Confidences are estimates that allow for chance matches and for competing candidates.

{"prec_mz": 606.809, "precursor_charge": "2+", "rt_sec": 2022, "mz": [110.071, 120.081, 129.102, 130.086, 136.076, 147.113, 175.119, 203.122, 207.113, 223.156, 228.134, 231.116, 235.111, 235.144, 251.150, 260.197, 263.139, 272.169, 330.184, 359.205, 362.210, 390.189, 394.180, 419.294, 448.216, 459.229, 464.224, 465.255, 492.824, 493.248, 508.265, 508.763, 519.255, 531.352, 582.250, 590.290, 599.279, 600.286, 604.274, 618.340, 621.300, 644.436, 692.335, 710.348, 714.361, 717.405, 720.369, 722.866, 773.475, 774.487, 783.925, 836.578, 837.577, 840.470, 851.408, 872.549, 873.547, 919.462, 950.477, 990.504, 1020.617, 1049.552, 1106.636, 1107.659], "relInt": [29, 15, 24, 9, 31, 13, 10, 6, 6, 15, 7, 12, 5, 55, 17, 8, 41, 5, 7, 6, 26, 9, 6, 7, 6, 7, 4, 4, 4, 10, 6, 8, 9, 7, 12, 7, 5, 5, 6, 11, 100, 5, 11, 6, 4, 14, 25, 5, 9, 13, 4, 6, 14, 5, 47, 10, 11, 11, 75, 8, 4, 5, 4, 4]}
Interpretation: YVVMVPFSDR 0.99
Mods: none | Elemental formula: C56H85N13O15S | Calculated mass: 1211.6009 Da | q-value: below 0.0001 | Source protein: Ribonuclease, Rne/Rng family (Celly_1029, F0RE96) | Position in protein: 148-157 | Order not fixed by the main ion series: P6-D9
Peak identities: imm F (120.081), imm Y (136.076), y1 (175.119), int(VM-CO) (203.122), int(VM) (231.116), a2 (235.144), b2 (263.139), int(VVM) (330.184), b3 (362.210), a4 (465.255), b4 (493.248), y5-NH3 (604.274), y5 (621.300), y6 (720.369), y7 (851.408), y8 (950.477), y9 (1049.552)
Another precursor seems to contribute: HLESDKSFVELSALIK (3+, m/z 606.00): y1 (147.113), b2 (251.150), y2 (260.197), y5 (531.352), b5 (582.250), y6 (644.436), b6 (710.348), y7 (773.475), y8 (872.549)

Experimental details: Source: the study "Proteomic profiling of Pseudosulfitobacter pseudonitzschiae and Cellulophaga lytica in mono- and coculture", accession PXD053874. The study's record names Cellulophaga lytica and Pseudosulfitobacter pseudonitzschiae. Experimental condition: material: cells from agar colonies; medium: RMAR agar (1.2% agar). Proteins were subjected to digestion with trypsin. For these measurements the instrument was Orbitrap Exploris 480 and fragmentation was done by HCD.